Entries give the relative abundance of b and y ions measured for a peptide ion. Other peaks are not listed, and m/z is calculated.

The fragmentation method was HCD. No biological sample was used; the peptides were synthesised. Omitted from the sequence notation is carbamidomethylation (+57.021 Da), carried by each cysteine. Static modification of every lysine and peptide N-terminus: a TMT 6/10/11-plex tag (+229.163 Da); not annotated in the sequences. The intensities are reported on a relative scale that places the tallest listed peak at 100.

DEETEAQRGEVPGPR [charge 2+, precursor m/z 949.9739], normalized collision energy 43
426.246, 100 y4
345.197, 88 b1
525.314, 84 y5
175.119, 77 y1
833.373, 73 b5
777.879, 69 y14 2+
474.240, 65 b2
711.378, 62 y7
704.330, 45 b4
904.410, 41 b6
603.282, 40 b3
533.791, 39 y10 2+
687.820, 30 b10 2+
648.836, 28 y12 2+
713.358, 24 y13 2+
272.172, 22 y2
737.355, 19 b11 2+
1032.468, 17 b7
814.392, 16 b13 2+

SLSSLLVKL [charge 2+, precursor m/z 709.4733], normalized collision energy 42
317.202, 100 b1
717.434, 100 b5
830.518, 92 b6
489.360, 85 y2
604.350, 84 b4
588.428, 58 y3
430.286, 50 b2
517.318, 47 b3
929.587, 42 b7
701.512, 39 y4
643.926, 31 b8 2+
988.660, 18 y7
901.628, 14 y6
814.596, 12 y5
1101.745, 10 y8

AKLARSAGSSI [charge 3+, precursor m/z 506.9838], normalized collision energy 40
132.102, 100 y1
219.134, 100 y2
386.278, 50 b3 2+
421.797, 50 b4 2+
607.393, 50 b8 2+
609.872, 38 y10 2+
650.909, 38 b9 2+
694.425, 38 b10 2+
748.395, 38 y8
301.207, 25 b1
329.736, 25 b2 2+
578.882, 12 b7 2+

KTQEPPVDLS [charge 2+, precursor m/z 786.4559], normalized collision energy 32
677.393, 100 b8 2+
521.818, 52 b5 2+
945.577, 27 b4
627.335, 25 y6
619.879, 19 b7 2+
733.935, 14 b9 2+
570.345, 8 b6 2+
816.534, 6 b3
587.428, 5 b1
530.282, 3 y5
688.476, 2 b2
219.134, 1 y2
1042.630, 1 b5
1353.778, 1 b8

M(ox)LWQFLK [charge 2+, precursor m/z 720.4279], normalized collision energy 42
376.276, 100 y1
489.360, 49 y2
636.428, 49 y3
377.206, 36 b1
764.487, 24 y4
950.566, 17 y5
490.290, 10 b2
1063.650, 8 y6
676.369, 4 b3
804.428, 3 b4

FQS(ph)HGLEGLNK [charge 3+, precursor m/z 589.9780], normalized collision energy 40
376.276, 100 y1
490.319, 97 y2
660.424, 69 y4
789.467, 35 y5
505.297, 31 b2
377.239, 18 b1
603.403, 17 y3
433.692, 12 b5 2+
959.572, 12 y7
902.551, 10 y6
405.181, 5 b4 2+

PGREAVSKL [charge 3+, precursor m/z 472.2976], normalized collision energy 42
576.392, 100 y3
270.676, 29 b3 2+
489.360, 29 y2
675.460, 25 y4
384.244, 18 b2
746.497, 16 y5
335.198, 14 b4 2+
875.540, 12 y6
132.102, 10 y1
370.716, 10 b5 2+
926.526, 8 b7
420.250, 7 b6 2+
463.766, 5 b7 2+
740.425, 5 b5
669.388, 4 b4
839.494, 4 b6
516.324, 3 y7 2+
544.835, 3 y8 2+